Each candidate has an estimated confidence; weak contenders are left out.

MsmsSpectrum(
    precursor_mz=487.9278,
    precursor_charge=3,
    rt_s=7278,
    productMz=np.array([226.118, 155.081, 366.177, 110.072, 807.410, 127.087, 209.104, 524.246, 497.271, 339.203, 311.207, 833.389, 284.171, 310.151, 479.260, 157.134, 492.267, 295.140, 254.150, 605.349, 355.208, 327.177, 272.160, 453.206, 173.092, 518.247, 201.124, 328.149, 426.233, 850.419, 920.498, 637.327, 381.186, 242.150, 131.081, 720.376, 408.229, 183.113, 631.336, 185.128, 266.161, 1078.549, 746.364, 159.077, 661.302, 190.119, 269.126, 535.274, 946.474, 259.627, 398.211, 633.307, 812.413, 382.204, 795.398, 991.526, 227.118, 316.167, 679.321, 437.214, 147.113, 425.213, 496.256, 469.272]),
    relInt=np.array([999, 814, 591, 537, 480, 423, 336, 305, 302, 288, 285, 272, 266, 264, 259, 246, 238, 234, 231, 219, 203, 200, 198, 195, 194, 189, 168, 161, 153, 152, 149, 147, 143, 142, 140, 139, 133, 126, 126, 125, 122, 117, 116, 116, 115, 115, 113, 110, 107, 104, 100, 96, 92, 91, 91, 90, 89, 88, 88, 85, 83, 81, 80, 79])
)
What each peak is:
147.11	y1 +K
131.08	y2++ +N
795.40	y7
242.15	b2 +LQ
339.20	b3 +P
426.23	b4 +S
408.23	b4-H2O
311.21	a3
First choice: LQPSQLSGNLYNK [90%]
PTMs: none
Formula: C64H104N18O21
Calculated monoisotopic mass: 1460.7623 Da
Cleavages seen: 6 of 12
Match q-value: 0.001
Residues the ladder does not order: L1-Q2, Q5-L6, S7-Y11

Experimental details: organism=Sus scrofa domesticus. enzyme=trypsin. Mass spectrometer Q Exactive HF, fragmentation HCD.